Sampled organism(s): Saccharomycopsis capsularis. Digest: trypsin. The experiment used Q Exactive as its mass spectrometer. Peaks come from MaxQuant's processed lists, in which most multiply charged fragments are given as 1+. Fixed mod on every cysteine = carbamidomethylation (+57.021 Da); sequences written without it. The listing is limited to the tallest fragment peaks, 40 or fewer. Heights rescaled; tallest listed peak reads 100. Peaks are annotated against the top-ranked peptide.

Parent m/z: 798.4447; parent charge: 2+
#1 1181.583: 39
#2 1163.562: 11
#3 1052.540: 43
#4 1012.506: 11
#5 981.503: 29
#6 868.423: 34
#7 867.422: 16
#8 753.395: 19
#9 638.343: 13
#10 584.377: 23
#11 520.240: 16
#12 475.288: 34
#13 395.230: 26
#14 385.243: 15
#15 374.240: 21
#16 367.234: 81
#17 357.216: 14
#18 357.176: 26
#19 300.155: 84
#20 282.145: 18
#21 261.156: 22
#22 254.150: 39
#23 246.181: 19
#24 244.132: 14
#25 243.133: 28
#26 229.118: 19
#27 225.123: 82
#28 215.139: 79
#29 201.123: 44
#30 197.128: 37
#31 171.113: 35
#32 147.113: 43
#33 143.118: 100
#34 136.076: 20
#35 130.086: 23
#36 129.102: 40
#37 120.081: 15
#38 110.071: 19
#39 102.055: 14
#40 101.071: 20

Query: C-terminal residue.
Lysine [K].

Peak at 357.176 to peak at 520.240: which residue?
The spacing comes out at 163.064. That corresponds to tyrosine (Y), residue mass 163.063.

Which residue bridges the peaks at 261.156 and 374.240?
The residue mass of leucine or isoleucine (L/I) is 113.084, which matches the gap of 113.084.

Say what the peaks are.
immonium Q 101.071; immonium E 102.055; immonium H 110.071; y1-H2O 129.102; y1-NH3 130.086; immonium Y 136.076; y1 147.113; a2 201.123; b2 229.118; y2-NH3 244.132; y2 261.156; b3 357.176; y6++ 357.216; y3 374.240; b4 520.240; y5 584.377; b8 1012.506

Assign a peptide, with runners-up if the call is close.
DIQYLLHEPILNK
Conf.: 99%

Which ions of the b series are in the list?
b2, b3, b4 and b8.

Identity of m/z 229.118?
The peak at m/z 229.118 comes from b2, that is, the first 2 residues (DI), charge 1+.